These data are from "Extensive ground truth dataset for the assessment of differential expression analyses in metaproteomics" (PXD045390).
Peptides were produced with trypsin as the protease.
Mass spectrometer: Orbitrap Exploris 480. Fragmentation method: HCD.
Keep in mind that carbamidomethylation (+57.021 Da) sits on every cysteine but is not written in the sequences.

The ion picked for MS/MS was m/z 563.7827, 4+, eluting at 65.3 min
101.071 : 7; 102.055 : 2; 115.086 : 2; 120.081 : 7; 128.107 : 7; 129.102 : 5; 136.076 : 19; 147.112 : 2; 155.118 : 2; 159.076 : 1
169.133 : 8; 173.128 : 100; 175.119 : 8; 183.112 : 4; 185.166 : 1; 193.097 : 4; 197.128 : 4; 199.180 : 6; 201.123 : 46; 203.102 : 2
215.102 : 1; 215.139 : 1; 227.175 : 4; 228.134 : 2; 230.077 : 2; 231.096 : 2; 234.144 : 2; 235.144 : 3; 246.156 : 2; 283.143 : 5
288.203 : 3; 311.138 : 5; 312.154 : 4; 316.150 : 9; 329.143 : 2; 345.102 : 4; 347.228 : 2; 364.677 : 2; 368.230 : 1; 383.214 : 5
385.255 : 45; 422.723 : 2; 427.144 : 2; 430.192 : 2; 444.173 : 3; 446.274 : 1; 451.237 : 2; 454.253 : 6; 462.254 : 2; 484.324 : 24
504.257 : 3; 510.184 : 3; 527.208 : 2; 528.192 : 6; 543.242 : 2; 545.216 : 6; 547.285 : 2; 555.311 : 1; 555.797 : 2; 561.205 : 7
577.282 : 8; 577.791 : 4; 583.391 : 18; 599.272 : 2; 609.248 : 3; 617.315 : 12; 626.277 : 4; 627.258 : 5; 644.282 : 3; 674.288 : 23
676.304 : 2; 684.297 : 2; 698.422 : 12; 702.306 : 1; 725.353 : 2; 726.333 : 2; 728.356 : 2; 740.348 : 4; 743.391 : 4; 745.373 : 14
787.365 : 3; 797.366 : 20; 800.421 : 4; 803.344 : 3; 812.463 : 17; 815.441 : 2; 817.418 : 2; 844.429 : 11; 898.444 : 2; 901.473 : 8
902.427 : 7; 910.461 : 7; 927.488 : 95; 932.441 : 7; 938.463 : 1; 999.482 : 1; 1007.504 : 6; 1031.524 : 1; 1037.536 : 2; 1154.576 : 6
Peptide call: VTEQSKDNPVFYVQYAHAR - 0.99
Chemical formula: C101H150N28O31 | Precursor mass error: -0.2 ppm | Explained intensity: 35% | Backbone bonds with an ion: 12 of 18 | Neutral mass: 2251.102 Da | Stretches of unproven order: V1-T2, E3-N8
Annotated peaks: y1 175.119, y2 246.156, y3 383.214, y4 454.253, y5 617.315, y6 745.373, y7 2+ 422.723, y8 1007.504, y8 2+ 504.257, y9 1154.576, y9 2+ 577.791, b2 201.123, b8 902.427, b9 999.482, y6-NH3 2+ 364.677, b2-H2O 183.112, b3-H2O 312.154, a2 173.128, imm. Q 101.071, imm. E 102.055, imm. F 120.081, imm. Y 136.076
Likely also present: TVDNDVVPIR (2+), giving y2 288.203, b3 316.150, y3 385.255, b4 430.192, y4 484.324, b5 545.216, y5 583.391, y6 698.422, y7 812.463, y8 927.488